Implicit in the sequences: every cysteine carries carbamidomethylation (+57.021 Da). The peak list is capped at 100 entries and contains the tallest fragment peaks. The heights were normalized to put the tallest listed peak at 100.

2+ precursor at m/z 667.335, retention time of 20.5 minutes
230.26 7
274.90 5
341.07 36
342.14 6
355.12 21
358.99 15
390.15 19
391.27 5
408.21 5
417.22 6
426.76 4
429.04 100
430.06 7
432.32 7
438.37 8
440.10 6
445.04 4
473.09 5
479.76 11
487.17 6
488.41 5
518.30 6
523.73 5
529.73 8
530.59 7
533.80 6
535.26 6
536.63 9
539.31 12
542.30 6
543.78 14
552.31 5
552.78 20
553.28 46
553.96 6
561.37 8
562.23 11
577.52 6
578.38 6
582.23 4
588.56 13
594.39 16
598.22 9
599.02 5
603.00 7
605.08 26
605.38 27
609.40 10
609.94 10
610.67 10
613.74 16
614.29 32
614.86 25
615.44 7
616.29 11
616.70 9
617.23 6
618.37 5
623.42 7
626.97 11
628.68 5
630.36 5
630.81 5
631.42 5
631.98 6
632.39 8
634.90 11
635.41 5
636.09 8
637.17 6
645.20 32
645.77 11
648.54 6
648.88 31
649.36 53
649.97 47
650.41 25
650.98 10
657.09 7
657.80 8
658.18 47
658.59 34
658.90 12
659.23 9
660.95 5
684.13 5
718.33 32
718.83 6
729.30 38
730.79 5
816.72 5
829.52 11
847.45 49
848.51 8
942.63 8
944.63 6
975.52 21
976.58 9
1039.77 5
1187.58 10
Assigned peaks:
m/z 847.45: y7
m/z 658.18: p-H2O 2+
m/z 729.30: b7
m/z 341.07: b4-H2O
m/z 718.33: y6
m/z 605.38: y5
m/z 975.52: y8
m/z 552.78: y9 2+
m/z 390.15: y3
m/z 594.39: b11 2+
m/z 358.99: b4
m/z 588.56: y10 2+
m/z 616.29: b6
m/z 1187.58: b11
m/z 616.70: y11 2+
m/z 598.22: b6-H2O
m/z 976.58: y8 M+1
m/z 529.73: b10 2+
m/z 848.51: y7 M+1
m/z 230.26: b3
m/z 944.63: b9
m/z 518.30: y4
m/z 487.17: b5
m/z 391.27: y3 M+1
Putative peptide: TGAEKEISQNEK
Conf.: very strong, 99%
Mods: none
Matched intensity: 31%
Bonds covered: 11 of 11
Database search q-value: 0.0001
Measured neutral mass: 1332.655 Da

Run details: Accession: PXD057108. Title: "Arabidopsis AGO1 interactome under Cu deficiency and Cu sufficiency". Species of origin: Arabidopsis thaliana. Recorded for this sample: strain: Col-0; material: seedlings; time: 12 days growth; extract: Strep-Tactin affinity purification of TST-AGO1 complexes. The proteins were cleaved with trypsin. Fragmentation by CID; spectra measured on Orbitrap Fusion. Fragment masses are of low resolution, good to about 0.5 m/z.